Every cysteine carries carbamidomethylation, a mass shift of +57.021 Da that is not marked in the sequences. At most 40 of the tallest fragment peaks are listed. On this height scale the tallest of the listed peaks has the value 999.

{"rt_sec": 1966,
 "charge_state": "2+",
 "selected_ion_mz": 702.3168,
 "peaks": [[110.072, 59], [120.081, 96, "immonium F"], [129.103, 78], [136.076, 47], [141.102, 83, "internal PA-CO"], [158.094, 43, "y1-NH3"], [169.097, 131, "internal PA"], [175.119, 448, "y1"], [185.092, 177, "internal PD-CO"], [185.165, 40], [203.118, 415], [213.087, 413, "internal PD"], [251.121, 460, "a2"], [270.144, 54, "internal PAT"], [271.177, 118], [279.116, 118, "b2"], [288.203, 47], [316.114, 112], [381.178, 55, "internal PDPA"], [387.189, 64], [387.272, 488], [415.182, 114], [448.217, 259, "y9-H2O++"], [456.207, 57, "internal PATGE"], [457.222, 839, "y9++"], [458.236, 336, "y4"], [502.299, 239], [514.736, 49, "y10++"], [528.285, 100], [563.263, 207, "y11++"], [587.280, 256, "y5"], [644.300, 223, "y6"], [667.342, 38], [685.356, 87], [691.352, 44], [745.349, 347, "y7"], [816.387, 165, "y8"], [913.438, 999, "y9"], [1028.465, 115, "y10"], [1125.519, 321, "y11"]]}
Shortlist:
  FMPDPATGEPGER - 99%
Molecular formula: C60H90N16O21S
Calculated mass: 1402.6187 Da
Explained intensity: 75%
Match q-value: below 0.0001
Measured neutral mass: 1402.619 Da
Residues whose order the peaks leave open: F1-M2, P10-E12

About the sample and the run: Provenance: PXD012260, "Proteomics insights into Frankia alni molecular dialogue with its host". This one is from Frankia alni ACN14a. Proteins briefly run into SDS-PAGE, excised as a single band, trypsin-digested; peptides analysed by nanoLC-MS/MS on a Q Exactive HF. Proteins were subjected to digestion with trypsin.